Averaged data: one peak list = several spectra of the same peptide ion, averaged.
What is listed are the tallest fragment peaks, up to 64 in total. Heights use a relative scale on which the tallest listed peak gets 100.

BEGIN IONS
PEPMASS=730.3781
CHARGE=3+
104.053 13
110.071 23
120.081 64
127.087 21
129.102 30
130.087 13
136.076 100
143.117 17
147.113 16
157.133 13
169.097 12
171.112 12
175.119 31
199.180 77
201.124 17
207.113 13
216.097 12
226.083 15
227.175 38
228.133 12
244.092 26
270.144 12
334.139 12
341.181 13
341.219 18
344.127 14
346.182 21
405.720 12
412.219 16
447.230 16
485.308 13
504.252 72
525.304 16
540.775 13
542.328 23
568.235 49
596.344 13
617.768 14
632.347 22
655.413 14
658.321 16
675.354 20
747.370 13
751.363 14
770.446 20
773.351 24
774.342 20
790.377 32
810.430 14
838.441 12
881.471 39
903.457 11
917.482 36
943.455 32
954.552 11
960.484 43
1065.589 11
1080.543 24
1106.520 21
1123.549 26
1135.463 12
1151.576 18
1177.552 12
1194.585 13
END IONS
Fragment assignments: {"y1+ +R": 175.119, "y3+ +GN": 346.182, "y4+ +T": 447.230, "y5+ +G": 504.252, "y6+ +K": 632.347, "b2+ +II": 227.175, "b3+ +N": 341.219, "b8+": 810.430, "b9+ +A": 881.471, "b11+ +LA": 1065.589, "y7-H2O+": 773.351, "y7-NH3+": 774.342, "y9-H2O+": 943.455, "y10-H2O+": 1106.520, "y11-H2O+": 1177.552, "a2+": 199.180, "internal GTG": 216.097, "internal PTA": 270.144, "internal PTAA": 341.181, "internal PTAAA": 412.219, "internal PTAAAL": 525.304, "imm(Y)": 136.076}
Likeliest peptide: IINEPTAAALAYGLD[Carboxy]KGTGNR 0.99
Formula: C94H153N27O33
Theoretical neutral mass: 2188.1124 Da
Intensity explained: 44%
Bonds covered: 10 of 20

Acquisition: organism=Escherichia coli. Tandem mass spectra were obtained by HCD.